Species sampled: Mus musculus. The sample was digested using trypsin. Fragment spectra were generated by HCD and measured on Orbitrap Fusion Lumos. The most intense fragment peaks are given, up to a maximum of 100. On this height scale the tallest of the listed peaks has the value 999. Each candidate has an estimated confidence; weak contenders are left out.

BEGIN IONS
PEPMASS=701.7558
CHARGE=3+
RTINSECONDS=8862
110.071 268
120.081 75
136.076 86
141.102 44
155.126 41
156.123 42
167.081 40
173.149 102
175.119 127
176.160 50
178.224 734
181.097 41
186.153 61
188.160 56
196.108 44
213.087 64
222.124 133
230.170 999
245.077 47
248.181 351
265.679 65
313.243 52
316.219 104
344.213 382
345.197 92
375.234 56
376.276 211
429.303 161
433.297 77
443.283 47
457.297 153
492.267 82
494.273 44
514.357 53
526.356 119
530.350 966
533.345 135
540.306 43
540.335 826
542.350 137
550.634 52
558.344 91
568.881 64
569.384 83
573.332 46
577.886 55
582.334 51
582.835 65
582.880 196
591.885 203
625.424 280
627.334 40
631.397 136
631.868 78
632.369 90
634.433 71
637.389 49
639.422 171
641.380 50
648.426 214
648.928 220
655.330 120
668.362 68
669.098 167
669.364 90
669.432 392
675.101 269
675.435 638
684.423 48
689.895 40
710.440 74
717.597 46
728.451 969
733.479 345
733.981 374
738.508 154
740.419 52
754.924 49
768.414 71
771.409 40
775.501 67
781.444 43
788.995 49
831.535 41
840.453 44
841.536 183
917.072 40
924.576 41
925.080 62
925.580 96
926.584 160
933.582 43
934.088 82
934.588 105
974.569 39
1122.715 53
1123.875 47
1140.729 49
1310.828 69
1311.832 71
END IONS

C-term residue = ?
It is lysine (K).

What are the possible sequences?
[TMT6plex]-NIT[Phospho]PAK[TMT6plex]VIPTPGK[TMT6plex] (firm, 99%)

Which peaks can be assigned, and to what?
230.170: whole tag
728.451: y5
530.350: y3
540.335: b3-H3PO4
669.432: parent-H3PO4^3+ isotope
344.213: b1
733.981: y10^2+ isotope
733.479: y10^2+
625.424: internal PAK[TMT6plex]V
376.276: y1
582.880: b7-H3PO4^2+
841.536: y6
639.422: b8-H3PO4^2+
669.098: parent-H3PO4^3+
429.303: a2
738.508: internal PAK[TMT6plex]VI
457.297: b2
631.397: y4
533.345: b6-H3PO4^2+
526.356: internal PAK[TMT6plex]
316.219: a1
632.369: b7^2+ isotope
631.868: b7^2+
433.297: y2
710.440: y5-H2O
265.679: y3^2+
582.835: b6^2+ isotope
582.334: b6^2+
637.389: b4-H3PO4
573.332: b6-H2O^2+
831.535: y12-H3PO4^2+

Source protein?
Nucleolin (Ncl, P09405), residues 97 to 109.

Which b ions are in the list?
b1, b2, b6 and b7.